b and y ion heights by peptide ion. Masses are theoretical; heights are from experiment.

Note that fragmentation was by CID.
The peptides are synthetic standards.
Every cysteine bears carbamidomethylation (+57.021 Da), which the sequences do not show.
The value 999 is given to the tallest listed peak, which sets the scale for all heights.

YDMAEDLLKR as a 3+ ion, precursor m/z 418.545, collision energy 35
175.119 10 y1
265.195 30 y4^2
279.098 160 b2
303.214 10 y2
322.708 40 y5^2
387.229 50 y6^2
410.138 10 b3
488.268 999 y8^2
529.382 10 y4
545.782 250 y9^2
644.409 20 y5

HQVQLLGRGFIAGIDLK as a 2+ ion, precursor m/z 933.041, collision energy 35
365.193 10 b3
375.224 50 y3
488.308 20 y4
493.252 20 b4
495.286 10 b9^2
545.329 70 y5
568.820 30 b10^2
606.336 110 b5
616.366 110 y6
625.362 60 b11^2
630.377 20 y12^2
660.880 90 b12^2
689.391 130 b13^2
719.420 60 b6
729.451 40 y7
745.933 130 b14^2
750.948 20 y14^2
776.441 30 b7
800.483 60 y15^2
803.447 999 b15^2
859.989 310 b16^2
864.512 120 y16^2
876.519 20 y8
989.564 20 b9
1089.641 20 y10
1136.632 50 b10
1146.663 60 y11
1249.716 120 b11
1259.747 40 y12
1320.754 100 b12
1372.831 20 y13
1377.775 20 b13
1490.859 80 b14
1500.890 40 y14
1599.958 50 y15
1605.886 100 b15

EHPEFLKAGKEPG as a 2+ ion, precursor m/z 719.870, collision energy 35
267.109 200 b2
430.230 29 y4
473.771 29 y9^2
476.748 57 b8^2
487.251 86 y5
493.204 57 b4
558.288 86 y6
569.306 114 b10^2
586.819 657 y11^2
633.828 285 b11^2
640.273 57 b5
655.349 314 y12^2
682.354 57 b12^2
686.383 285 y7
753.357 57 b6
799.467 57 y8
946.536 86 y9
952.489 29 b8
1075.578 29 y10
1137.605 86 b10
1172.631 999 y11
1266.648 143 b11

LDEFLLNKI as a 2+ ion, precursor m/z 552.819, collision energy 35
229.118 170 b2
244.166 10 y4^2
260.197 80 y2
358.161 140 b3
374.240 220 y3
438.763 160 y7^2
487.324 999 y4
496.277 250 y8^2
505.229 200 b4
600.408 250 y5
618.313 350 b5
731.397 300 b6
747.476 210 y6
845.440 200 b7
876.519 220 y7
973.535 390 b8
991.546 70 y8

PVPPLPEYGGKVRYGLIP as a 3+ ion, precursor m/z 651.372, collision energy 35
829.967 36 y15^2
878.493 999 y16^2
919.022 36 b17^2

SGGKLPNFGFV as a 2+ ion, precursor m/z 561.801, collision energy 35
265.155 50 y2
322.176 30 y3
330.177 80 b4
429.727 60 b9^2
443.261 210 b5
461.263 10 y8^2
469.245 50 y4
489.774 200 y9^2
503.261 999 b10^2
518.285 40 y10^2
540.314 110 b6
583.287 40 y5
654.357 50 b7
680.340 180 y6
793.424 90 y7
801.425 130 b8
858.447 160 b9
978.541 20 y9
1005.515 50 b10

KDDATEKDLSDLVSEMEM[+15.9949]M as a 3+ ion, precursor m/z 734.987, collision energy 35
297.094 80 y2
426.136 30 y3
452.206 20 b8^2
508.748 40 b9^2
531.241 10 b5
552.264 40 b10^2
557.177 80 y4
609.778 40 b11^2
660.284 100 b6
666.320 150 b12^2
715.854 999 b13^2
759.370 100 b14^2
772.338 10 y13^2
773.251 250 y6
788.378 10 b7
823.891 360 b15^2
836.859 20 y14^2
872.320 60 y7
887.383 30 y15^2
889.412 340 b16^2
903.405 10 b8
922.902 30 y16^2
953.933 659 b17^2
980.415 40 y17^2
985.404 30 y8
1016.490 20 b9
1027.451 749 b18^2
1037.929 30 y18^2
1100.431 10 y9
1187.463 30 y10

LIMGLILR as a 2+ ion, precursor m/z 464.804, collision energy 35
175.119 20 y1
227.175 370 b2
288.203 40 y2
351.720 120 y6^2
358.216 70 b3
401.287 90 y3
408.262 20 y7^2
415.237 50 b4
514.371 40 y4
528.321 60 b5
571.393 220 y5
641.405 50 b6
702.433 999 y6
754.490 20 b7
815.517 10 y7